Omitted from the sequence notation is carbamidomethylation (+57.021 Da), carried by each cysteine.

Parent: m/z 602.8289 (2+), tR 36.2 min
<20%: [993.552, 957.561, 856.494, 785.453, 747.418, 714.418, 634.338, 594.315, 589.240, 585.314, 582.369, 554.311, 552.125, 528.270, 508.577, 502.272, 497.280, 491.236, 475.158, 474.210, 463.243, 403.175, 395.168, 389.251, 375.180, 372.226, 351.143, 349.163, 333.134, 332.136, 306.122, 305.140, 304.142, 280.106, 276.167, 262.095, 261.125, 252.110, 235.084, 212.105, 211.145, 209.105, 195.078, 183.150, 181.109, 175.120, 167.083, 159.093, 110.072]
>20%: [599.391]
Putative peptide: PNHAADPIITR (99%)
Chemical formula: C52H85N17O16
Mass error: +6.0 ppm
Protein match: ADP-ribose pyrophosphatase, mitochondrial (NUDT9, Q9BW91)
Location: 167-177
Species: Homo sapiens
Residues the ladder does not order: P1-N2, P7-I8
Fragment matches: 175.120 [y(1)], 276.167 [y(2)], 389.251 [y(3)], 599.391 [y(5)], 714.418 [y(6)], 785.453 [y(7)], 856.494 [y(8)], 993.552 [y(9)], 497.280 [y(9) 2+], 212.105 [b(2)], 349.163 [b(3)], 491.236 [b(5)], 372.226 [y(3)-NH3], 582.369 [y(5)-NH3], 195.078 [b(2)-NH3], 332.136 [b(3)-NH3], 403.175 [b(4)-NH3], 474.210 [b(5)-NH3], 589.240 [b(6)-NH3], 463.243 [a(5)], 594.315 [precursor-NH3 2+], 181.109 [int(HA-CO)], 183.150 [int(PI-CO)], 209.105 [int(HA)], 211.145 [int(PI)], 252.110 [int(NH)], 395.168 [int(HAAD)], 110.072 [H immonium]

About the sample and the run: Sample origin: Homo sapiens. The method of fragmentation was HCD.